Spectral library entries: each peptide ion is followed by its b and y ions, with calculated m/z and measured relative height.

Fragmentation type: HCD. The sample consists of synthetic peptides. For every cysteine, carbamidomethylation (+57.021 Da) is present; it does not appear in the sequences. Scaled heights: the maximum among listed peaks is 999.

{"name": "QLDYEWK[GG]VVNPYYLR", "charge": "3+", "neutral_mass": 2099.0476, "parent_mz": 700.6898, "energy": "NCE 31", "mz": [175.12, 242.15, 288.20, 356.19, 357.18, 451.27, 614.33, 649.28, 695.34, 711.38, 726.39, 825.43, 835.36, 924.49, 1023.56], "h": [130, 100, 80, 270, 50, 110, 150, 60, 50, 999, 130, 899, 90, 559, 340], "assignment": ["y1", "b2", "y2", "y5++", "b3", "y3", "y4", "b5", "b10++", "y5", "y10++", "y6", "b6", "y7", "y8"]}

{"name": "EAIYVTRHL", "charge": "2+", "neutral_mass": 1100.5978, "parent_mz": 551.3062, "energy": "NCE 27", "mz": [201.09, 269.16, 313.19, 314.17, 394.72, 425.26, 451.27, 477.23, 485.76, 486.78, 526.31, 625.38, 788.44, 833.45, 901.53, 970.51], "h": [404, 64, 21, 191, 191, 64, 319, 106, 149, 85, 425, 510, 999, 85, 191, 21], "assignment": ["b2", "y2", "y5++", "b3", "y6++", "y3", "y7++", "b4", "b8++", "y8++", "y4", "y5", "y6", "b7", "y7", "b8"]}

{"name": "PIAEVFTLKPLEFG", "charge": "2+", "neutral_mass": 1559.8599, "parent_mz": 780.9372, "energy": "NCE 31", "mz": [211.14, 223.11, 282.18, 352.15, 411.22, 510.29, 562.29, 657.36, 690.38, 743.42, 758.41, 803.47, 871.49, 904.51, 1051.58, 1150.65, 1279.69, 1350.73], "h": [879, 270, 589, 60, 999, 539, 659, 200, 420, 60, 140, 270, 180, 240, 649, 230, 140, 480], "assignment": ["b2", "y2", "b3", "y3", "b4", "b5", "y5", "b6", "y6", "b13++", "b7", "y7", "b8", "y8", "y9", "y10", "y11", "y12"]}

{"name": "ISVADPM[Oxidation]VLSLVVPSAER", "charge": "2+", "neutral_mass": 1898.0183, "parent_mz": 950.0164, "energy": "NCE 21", "mz": [175.12, 201.12, 300.19, 304.16, 371.23, 462.23, 486.26, 559.28, 658.35, 707.39, 730.34, 757.42, 764.91, 800.42, 829.41, 849.96, 870.50, 893.47, 942.50, 957.54, 1029.53, 1070.62, 1142.61, 1169.69, 1241.68, 1316.72, 1340.75, 1413.78, 1528.80, 1599.84], "h": [30, 20, 40, 30, 60, 20, 260, 999, 410, 799, 40, 210, 50, 70, 120, 100, 110, 30, 180, 320, 50, 230, 60, 50, 170, 20, 320, 460, 100, 60], "assignment": ["y1", "b2", "b3", "y2", "b4", "y4", "b5", "y5", "y6", "y13++", "b7", "y7", "y14++", "y15++", "b8", "y16++", "y8", "y17++", "b9", "y9", "b10", "y10", "b11", "y11", "b12", "y12", "b13", "y13", "y14", "y15"]}

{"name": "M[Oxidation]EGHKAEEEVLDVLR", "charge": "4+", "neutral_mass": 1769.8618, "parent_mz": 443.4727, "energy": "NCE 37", "mz": [175.12, 277.09, 288.20, 334.11, 387.27, 400.17, 464.70, 471.17, 502.30, 529.22, 578.75, 599.26, 615.38, 670.30, 714.45, 799.34, 928.38, 1057.43], "h": [390, 80, 340, 50, 509, 30, 50, 60, 999, 140, 20, 40, 220, 30, 10, 40, 30, 60], "assignment": ["y1", "b2", "y2", "b3", "y3", "b7++", "b8++", "b4", "y4", "b9++", "b10++", "b5", "y5", "b6", "y6", "b7", "b8", "b9"]}

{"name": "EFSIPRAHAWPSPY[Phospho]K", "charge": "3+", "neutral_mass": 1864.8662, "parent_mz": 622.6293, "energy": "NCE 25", "mz": [147.11, 277.12, 336.14, 364.15, 429.18, 469.75, 487.20, 505.26, 598.30, 671.28, 695.33, 751.87, 795.38, 857.36, 868.92, 928.40, 938.48, 1009.52, 1195.60], "h": [40, 110, 190, 80, 90, 80, 140, 190, 529, 999, 839, 100, 859, 130, 100, 100, 70, 150, 50], "assignment": ["y1", "b2", "y5++", "b3", "y6++", "b8++", "y3", "b9++", "b10++", "y5", "y11++", "y12++", "y13++", "y6", "y14++", "y7", "b8", "b9", "b10"]}

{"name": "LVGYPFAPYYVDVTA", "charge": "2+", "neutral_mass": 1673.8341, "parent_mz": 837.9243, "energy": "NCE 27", "mz": [191.10, 213.16, 270.18, 290.17, 405.20, 433.24, 504.27, 677.37, 748.40, 845.46, 927.45, 1008.52, 1171.58, 1242.60, 1270.65, 1385.68, 1484.75], "h": [999, 280, 340, 999, 60, 280, 50, 120, 679, 40, 130, 350, 340, 80, 90, 509, 70], "assignment": ["y2", "b2", "b3", "y3", "y4", "b4", "y5", "b6", "b7", "b8", "y8", "b9", "b10", "y11", "b11", "b12", "b13"]}

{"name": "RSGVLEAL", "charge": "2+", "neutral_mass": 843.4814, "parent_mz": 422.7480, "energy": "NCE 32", "mz": [132.10, 203.14, 301.16, 400.23, 513.31, 642.36, 713.39], "h": [420, 210, 10, 260, 360, 999, 260], "assignment": ["y1", "y2", "b3", "b4", "b5", "b6", "b7"]}

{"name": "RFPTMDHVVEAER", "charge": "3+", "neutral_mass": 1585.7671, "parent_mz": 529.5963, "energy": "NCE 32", "mz": [175.12, 304.18, 375.20, 401.23, 420.22, 443.21, 492.74, 502.28, 504.24, 542.27, 603.31, 606.80, 633.32, 642.31, 702.38, 748.34, 839.44, 885.40, 954.46], "h": [290, 30, 130, 20, 120, 749, 160, 100, 270, 40, 999, 50, 100, 50, 440, 849, 50, 160, 30], "assignment": ["y1", "b2", "y3", "b3", "y7++", "b7++", "b8++", "b4", "y4", "b9++", "y5", "b10++", "b5", "y11++", "y6", "b6", "y7", "b7", "y8"]}